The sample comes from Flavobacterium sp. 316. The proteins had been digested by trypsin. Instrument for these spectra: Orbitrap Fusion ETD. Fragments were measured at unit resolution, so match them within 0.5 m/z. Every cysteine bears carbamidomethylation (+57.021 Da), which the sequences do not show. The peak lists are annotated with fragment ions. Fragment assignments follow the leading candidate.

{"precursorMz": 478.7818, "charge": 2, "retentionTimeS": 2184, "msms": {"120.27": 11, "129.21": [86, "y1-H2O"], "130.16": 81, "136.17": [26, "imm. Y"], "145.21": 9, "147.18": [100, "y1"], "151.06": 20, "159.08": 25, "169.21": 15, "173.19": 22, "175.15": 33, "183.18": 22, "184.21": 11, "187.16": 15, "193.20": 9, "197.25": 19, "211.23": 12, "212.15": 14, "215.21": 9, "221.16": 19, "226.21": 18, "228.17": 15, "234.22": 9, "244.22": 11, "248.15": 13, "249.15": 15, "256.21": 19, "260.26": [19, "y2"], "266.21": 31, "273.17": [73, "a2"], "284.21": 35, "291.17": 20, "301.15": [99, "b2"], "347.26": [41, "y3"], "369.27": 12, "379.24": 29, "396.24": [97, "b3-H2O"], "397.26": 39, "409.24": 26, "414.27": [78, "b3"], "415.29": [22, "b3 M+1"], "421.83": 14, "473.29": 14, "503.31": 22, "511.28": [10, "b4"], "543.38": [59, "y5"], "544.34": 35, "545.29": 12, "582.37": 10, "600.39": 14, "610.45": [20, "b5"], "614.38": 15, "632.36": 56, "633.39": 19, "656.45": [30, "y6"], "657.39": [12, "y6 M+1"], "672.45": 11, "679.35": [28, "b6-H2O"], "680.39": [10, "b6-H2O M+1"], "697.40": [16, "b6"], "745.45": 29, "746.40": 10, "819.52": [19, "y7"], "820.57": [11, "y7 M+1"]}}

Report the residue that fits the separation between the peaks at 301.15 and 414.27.
Subtraction gives 113.12, which matches the residue mass of leucine or isoleucine (L/I) (113.08).

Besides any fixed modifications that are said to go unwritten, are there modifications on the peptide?
No.

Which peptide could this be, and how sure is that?
1. HYLPVSLK 99%

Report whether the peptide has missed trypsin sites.
There are none.